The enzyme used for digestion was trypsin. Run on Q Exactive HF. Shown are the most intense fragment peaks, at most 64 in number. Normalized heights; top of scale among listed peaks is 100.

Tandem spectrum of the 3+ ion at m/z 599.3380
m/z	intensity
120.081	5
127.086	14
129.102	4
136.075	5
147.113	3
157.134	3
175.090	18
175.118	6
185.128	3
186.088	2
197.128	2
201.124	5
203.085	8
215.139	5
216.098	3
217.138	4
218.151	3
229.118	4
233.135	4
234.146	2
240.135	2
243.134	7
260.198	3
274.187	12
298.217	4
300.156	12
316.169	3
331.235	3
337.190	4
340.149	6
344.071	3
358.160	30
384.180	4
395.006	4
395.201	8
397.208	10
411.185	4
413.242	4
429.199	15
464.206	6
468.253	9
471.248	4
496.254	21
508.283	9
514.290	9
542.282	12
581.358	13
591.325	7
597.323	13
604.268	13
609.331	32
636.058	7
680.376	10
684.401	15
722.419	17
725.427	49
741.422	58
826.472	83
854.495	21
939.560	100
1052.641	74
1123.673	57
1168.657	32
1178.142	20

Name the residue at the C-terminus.
K, lysine.

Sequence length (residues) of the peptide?
17 residues in total.

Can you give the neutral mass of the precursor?
By the relation M = (m/z − 1.00728) × 3, M is 1794.992 Da.

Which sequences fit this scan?
AMLEDIAILTGSHLIAK 99%

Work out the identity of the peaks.
y1: 147.113
y2: 218.151
y3: 331.235
y7: 725.427
y8: 826.472
y9: 939.560
y10: 1052.641
y11: 1123.673
b2: 203.085
b3: 316.169
y1-H2O: 129.102
y2-NH3: 201.124
a2: 175.090
internal IA-CO: 157.134
internal IA: 185.128
internal LT-H2O: 197.128
internal LT: 215.139
internal DI: 229.118
internal LE: 243.134
internal DIA: 300.156
internal LED-H2O: 340.149
internal LED: 358.160
internal GSHL: 395.201
internal EDIA: 429.199
internal LEDI: 471.248

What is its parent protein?
Uncharacterized protein (PPAR00522_LOCUS17407, A0A7S0VAL2, Polytomella parva), residues 311 to 327.

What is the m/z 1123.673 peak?
m/z 1123.673 is assigned as y11, that is, the last 11 residues (AILTGSHLIAK), charge 1+.

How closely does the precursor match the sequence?
Theoretical m/z = 599.3377, thus error = +0.5 ppm.

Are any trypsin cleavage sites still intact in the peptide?
None were missed.